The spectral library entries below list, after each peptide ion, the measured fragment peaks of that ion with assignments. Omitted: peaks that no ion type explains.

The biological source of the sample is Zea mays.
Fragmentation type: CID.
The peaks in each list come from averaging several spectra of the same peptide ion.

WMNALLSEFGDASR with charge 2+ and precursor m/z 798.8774
290.12/172 a2
299.17/63 int. NAL
318.12/185 b2
333.18/58 y3
432.16/210 b3
486.17/46 b4-NH3
503.20/333 b4
505.23/151 y5
588.29/150 a5
599.25/135 b5-NH3
616.28/361 b5
652.30/245 y6
701.37/81 a6
702.38/39 a6 M+1
712.34/149 b6-NH3
729.36/219 b6
781.34/363 y7
789.87/41 p-H2O++
790.35/246 p-NH3++
850.36/25 y8-H2O
868.37/999 y8
981.45/767 y9
1094.53/343 y10
1165.57/165 y11
1279.61/245 y12
1410.66/42 y13
Estimated probability: 0.99